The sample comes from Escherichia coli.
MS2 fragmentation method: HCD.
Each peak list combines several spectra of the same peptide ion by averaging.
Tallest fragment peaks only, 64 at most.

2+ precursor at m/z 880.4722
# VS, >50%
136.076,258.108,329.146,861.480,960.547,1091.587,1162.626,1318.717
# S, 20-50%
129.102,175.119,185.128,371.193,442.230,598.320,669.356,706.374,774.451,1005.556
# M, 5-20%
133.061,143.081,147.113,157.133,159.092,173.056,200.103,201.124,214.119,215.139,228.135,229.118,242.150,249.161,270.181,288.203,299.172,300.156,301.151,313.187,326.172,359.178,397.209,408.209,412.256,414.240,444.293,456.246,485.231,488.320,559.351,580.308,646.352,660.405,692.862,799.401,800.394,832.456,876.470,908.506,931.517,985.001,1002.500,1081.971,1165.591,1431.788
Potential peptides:
1. AADALK(fo)AMVSNTATVLR (0.99)
PTMs: formylation on K6
Molecular formula: C74H130N22O25S
Theoretical neutral mass: 1758.9298 Da
Explained intensity: 66%
Bond coverage: 14 of 16
Protein match: Magnesium-transporting ATPase, P-type 1 (mgtA, P0ABB8)
Species: Escherichia coli
Labelled peaks:
1162.63: y11
861.48: y8
1091.59: y10
960.55: y9
1318.72: y12
258.11: b3
329.15: b4
175.12: y1
442.23: b5
598.32: b6
774.45: y7
185.13: int(AL)
669.36: b7
371.19: int(ADAL)
228.14: int(K(fo)A)
288.20: y2
157.13: int(AL-CO)
414.24: a5
301.15: a4
300.16: int(DAL)
270.18: int(LK(fo))
800.39: b8
488.32: y4
143.08: b2
1431.79: y13
456.25: int(DALK(fo))
412.26: int(ALK(fo)A)
201.12: int(TV)
580.31: b6-H2O
559.35: y5
660.41: y6
359.18: int(K(fo)AM)